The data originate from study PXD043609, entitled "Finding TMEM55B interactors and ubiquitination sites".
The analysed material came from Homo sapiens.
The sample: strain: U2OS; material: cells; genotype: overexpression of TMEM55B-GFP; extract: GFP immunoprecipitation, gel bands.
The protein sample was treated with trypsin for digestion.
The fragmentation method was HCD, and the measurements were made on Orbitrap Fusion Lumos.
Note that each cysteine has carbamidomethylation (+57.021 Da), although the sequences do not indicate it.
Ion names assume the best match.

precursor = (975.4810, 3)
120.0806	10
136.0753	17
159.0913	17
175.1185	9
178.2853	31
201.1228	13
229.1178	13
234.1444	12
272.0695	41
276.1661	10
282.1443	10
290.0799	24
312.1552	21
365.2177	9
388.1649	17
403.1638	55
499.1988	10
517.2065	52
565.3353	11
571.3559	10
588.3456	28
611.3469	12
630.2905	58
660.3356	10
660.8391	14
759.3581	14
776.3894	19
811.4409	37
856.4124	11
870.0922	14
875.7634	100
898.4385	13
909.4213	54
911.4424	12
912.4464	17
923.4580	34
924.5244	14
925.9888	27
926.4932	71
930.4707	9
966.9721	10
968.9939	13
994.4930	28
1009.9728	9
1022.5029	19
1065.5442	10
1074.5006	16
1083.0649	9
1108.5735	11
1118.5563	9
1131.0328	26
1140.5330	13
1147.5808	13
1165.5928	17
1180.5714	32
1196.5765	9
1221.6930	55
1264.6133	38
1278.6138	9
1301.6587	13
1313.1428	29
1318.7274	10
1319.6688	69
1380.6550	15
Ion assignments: y2 = 234.1444, y5 = 565.3353, y8 = 898.4385, y10 = 1108.5735, y11 = 1165.5928, y18(2+) = 1009.9728, y19(2+) = 1074.5006, y20(2+) = 1131.0328, y23(2+) = 1264.6133, y24(2+) = 1313.1428, y24(3+) = 875.7634, b2 = 229.1178, b22(2+) = 1180.5714, y9-NH3 = 994.4930, y11-H2O = 1147.5808, b3-H2O = 282.1443, b26-H2O(2+) = 1380.6550, a2 = 201.1228, int. VAPP = 365.2177, immonium F = 120.0806
Ranking:
1) EVAPPAVLENIQSNCHGPISMDFAISK | 90%
PTMs: only the fixed ones | Theoretical neutral mass: 2923.4208 Da | Error: +0.1 ppm | Matched intensity: 30% | Bonds covered: 11 of 26 | Protein: Tyrosine-protein kinase JAK2 (JAK2, O60674) | Protein positions: 386-412 | Organism: Homo sapiens | Order not shown by the fragments: E1-V2, P5-V7, N10-H16, P18-I19, S20-D22, F23-I25, S26-K27